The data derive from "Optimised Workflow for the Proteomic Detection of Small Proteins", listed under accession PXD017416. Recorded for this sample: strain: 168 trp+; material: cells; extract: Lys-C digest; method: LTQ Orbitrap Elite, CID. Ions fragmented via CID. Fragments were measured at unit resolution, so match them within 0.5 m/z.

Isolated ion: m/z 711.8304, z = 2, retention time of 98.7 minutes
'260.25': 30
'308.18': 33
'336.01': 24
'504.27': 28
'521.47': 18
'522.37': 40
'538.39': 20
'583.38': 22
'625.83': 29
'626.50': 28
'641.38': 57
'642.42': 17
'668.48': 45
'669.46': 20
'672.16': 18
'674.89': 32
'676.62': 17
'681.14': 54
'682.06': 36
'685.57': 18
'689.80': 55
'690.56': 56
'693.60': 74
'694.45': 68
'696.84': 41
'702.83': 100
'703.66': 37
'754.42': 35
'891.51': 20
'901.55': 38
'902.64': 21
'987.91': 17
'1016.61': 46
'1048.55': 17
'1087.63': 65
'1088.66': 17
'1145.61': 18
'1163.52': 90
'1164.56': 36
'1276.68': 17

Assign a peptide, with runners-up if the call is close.
(cam)-DYADFLHEDLK
Confidence in the match: good, 90%

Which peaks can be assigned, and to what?
260.25 -> y2; 308.18 -> a2; 336.01 -> b2; 504.27 -> y4; 522.37 -> b4; 625.83 -> y10++; 641.38 -> y5; 642.42 -> y5 13C; 702.83 -> parent-H2O++; 754.42 -> y6; 901.55 -> y7; 902.64 -> y7 13C; 1016.61 -> y8; 1048.55 -> b8; 1087.63 -> y9; 1088.66 -> y9 13C; 1145.61 -> b9-H2O; 1163.52 -> b9; 1164.56 -> b9 13C; 1276.68 -> b10

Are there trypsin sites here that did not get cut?
Count: 0.

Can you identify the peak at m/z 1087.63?
m/z: 1087.63 | Ion: y9 | Description: the last 9 residues (ADFLHEDLK), charge 1+

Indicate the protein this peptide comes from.
Small ribosomal subunit protein uS3 (rpsC, P21465), residues 27 to 37.

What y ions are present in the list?
y2, y4, y5, y6, y7, y8, y9 and y10.